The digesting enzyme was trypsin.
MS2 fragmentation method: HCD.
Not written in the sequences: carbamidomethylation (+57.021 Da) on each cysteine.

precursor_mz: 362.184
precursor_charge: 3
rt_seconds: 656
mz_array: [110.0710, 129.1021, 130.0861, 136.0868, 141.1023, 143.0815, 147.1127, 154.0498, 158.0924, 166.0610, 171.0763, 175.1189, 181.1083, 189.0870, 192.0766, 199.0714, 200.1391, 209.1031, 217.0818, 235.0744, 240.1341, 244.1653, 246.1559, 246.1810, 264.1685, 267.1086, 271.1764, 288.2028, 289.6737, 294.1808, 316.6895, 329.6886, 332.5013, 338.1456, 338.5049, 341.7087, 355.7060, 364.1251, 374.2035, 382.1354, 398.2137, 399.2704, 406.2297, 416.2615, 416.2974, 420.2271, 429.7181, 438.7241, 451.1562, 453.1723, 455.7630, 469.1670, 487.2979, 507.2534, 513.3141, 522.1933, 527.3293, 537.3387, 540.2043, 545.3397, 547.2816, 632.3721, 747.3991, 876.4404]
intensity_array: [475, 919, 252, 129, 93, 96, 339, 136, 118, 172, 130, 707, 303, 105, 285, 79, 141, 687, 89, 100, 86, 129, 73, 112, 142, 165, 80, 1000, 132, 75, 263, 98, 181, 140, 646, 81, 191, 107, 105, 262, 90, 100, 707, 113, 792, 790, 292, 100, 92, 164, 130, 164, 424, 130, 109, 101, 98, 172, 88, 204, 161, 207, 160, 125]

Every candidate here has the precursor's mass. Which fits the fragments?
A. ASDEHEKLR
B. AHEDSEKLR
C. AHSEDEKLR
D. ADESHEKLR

B, AHEDSEKLR.

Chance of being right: 99%
Peak labels: imm(H) 110.0710, y_1-NH3+ 158.0924, y_1+ 175.1189, a_2+ 181.1083, SE-CO internal 189.0870, SE-H2O internal 199.0714, y_3-NH3++ 200.1391, b_2+ 209.1031, SE internal 217.0818, y_4-H2O++ 264.1685, HE internal 267.1086, y_2-NH3+ 271.1764, y_2+ 288.2028, y_5++ 316.6895, b_3+ 338.1456, y_8+++ 338.5049, HED-H2O internal 364.1251, y_6++ 374.2035, HED internal 382.1354, y_3-NH3+ 399.2704, y_3+ 416.2974, y_7-H2O++ 429.7181, y_7++ 438.7241, b_4+ 453.1723, HEDS internal 469.1670, y_8++ 507.2534, b_5-H2O+ 522.1933, y_4-H2O+ 527.3293, b_5+ 540.2043, y_4+ 545.3397, y_5+ 632.3721, y_6+ 747.3991, y_7+ 876.4404